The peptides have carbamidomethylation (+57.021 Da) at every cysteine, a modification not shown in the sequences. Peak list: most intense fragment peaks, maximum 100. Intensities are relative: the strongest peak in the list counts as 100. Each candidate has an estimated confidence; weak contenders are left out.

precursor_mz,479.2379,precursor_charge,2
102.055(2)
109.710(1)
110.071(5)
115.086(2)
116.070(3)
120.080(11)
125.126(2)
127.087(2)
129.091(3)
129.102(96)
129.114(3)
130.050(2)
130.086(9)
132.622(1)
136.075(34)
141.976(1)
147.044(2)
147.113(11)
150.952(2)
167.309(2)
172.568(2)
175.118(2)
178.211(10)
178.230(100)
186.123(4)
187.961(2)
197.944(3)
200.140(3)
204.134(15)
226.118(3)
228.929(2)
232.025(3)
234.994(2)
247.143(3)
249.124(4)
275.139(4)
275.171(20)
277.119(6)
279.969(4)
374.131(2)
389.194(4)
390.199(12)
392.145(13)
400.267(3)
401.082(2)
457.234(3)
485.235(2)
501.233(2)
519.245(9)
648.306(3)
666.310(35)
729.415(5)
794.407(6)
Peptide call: YKFEDAGK, almost certain
Modified residues: none; Molecular formula: C44H64N10O14; Monoisotopic mass: 956.4603 Da; Error: +0.9 ppm; Explained intensity: 60%; Backbone bonds with an ion: 7 of 7; Order taken from the database: none
Matched peaks: 147.113 = y1; 204.134 = y2; 275.171 = y3; 390.199 = y4; 519.245 = y5; 666.310 = y6; 794.407 = y7; 129.102 = y1-H2O; 130.086 = y1-NH3; 186.123 = y2-H2O; 501.233 = y5-H2O; 648.306 = y6-H2O; 389.194 = y7-NH3++; 275.139 = b2-NH3; 392.145 = internal-FED; 102.055 = imm(E); 120.080 = imm(F); 136.075 = imm(Y)

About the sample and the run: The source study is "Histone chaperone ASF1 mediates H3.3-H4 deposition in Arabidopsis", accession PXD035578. The sample analysed here came from Arabidopsis thaliana. Conditions of this sample: strain: Col-0; method: IP-MS, 140 min gradient, Orbitrap. Proteolytic enzyme: trypsin. Fragmentation used: HCD.